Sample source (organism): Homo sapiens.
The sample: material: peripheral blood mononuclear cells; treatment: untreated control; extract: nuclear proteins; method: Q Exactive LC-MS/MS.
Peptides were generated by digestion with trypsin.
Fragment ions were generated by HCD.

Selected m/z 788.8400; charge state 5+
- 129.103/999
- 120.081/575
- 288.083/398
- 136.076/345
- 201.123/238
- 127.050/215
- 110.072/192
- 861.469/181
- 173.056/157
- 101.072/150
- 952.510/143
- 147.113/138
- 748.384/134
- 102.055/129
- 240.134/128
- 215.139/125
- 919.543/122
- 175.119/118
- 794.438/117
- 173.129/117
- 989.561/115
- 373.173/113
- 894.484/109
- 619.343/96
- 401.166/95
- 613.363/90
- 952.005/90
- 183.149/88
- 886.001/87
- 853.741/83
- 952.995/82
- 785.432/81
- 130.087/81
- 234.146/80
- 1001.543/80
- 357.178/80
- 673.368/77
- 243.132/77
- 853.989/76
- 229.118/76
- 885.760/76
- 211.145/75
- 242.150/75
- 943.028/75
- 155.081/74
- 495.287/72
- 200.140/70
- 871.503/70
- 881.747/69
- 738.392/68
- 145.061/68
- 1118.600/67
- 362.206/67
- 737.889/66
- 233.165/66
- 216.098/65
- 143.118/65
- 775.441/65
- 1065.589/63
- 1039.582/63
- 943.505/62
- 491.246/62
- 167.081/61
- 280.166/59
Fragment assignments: 147.113 [y(1)] | 234.146 [y(2)] | 362.206 [y(3)] | 491.246 [y(4)] | 619.343 [y(5)] | 748.384 [y(6)] | 861.469 [y(7)] | 989.561 [y(8)] | 495.287 [y(8)++] | 1118.600 [y(9)] | 673.368 [y(11)++] | 737.889 [y(12)++] | 794.438 [y(13)++] | 894.484 [y(15)++] | 952.005 [y(16)++] | 1001.543 [y(17)++] | 1065.589 [y(18)++] | 173.056 [b(2)] | 288.083 [b(3)] | 401.166 [b(4)] | 129.103 [y(1)-H2O] | 130.087 [y(1)-NH3] | 785.432 [y(13)-H2O++] | 943.505 [y(16)-NH3++] | 952.510 [b(9)-NH3] | 145.061 [a(2)] | 373.173 [a(4)] | 357.178 [internal DLQ] | 101.072 [Q immonium] | 102.055 [E immonium] | 738.392 [y(12)++ iso1]
Peptide call: GDDLQAIKKELTQIKQKVDSLLENLEKIEKEQSK with an M+1 precursor (prob. 90%)
Mods: none | Matched intensity: 52% | Bond coverage: 19 of 33 | Precursor neutral mass: 3939.164 Da (M+1 peak)